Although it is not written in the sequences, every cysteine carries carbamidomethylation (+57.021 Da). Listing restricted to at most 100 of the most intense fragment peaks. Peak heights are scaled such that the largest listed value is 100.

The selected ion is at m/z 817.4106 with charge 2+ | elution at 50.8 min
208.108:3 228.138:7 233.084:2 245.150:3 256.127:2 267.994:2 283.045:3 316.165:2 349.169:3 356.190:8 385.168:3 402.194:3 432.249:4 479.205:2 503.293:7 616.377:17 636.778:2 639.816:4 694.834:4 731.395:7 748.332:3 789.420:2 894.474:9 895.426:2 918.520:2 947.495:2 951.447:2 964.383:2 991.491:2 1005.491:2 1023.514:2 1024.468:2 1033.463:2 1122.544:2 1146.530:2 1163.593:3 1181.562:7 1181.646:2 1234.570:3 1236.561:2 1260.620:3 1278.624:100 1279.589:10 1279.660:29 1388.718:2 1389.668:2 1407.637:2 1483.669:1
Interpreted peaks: 432.249: y4 | 503.293: y5 | 616.377: y6 | 731.395: y7 | 894.474: y8 | 1023.514: y9 | 1181.562: y11 | 1278.624: y12 | 639.816: y12 2+ | 228.138: b2 | 356.190: b3 | 316.165: y3-NH3 | 1005.491: y9-H2O | 1260.620: y12-H2O | 1389.668: y13-NH3 | 694.834: y13-H2O 2+ | 256.127: PGT internal | 385.168: PGTE internal
Assignment: NLQPGTEYDLAVSAR
Conf.: 99%
PTMs: none
Molecular formula: C70H112N20O25
Calculated monoisotopic mass: 1632.8107 Da
Mass error: -2.5 ppm
Explained intensity: 64%
Backbone bonds with an ion: 9 of 14
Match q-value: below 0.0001
Observed mass: 1632.807 Da
Order not shown by the fragments: N1-L2, G5-T6, V12-R15

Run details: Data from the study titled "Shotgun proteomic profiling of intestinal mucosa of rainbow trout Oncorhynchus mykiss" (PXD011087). Biological source: Oncorhynchus mykiss. Sample details: material: posterior intestinal mucosa; treatment: mock exposure (sterile tryptic soya broth); time: 3 days post exposure; extract: FASP tryptic digest. Peptides were generated by digestion with trypsin. Note that the instrument was TripleTOF 5600.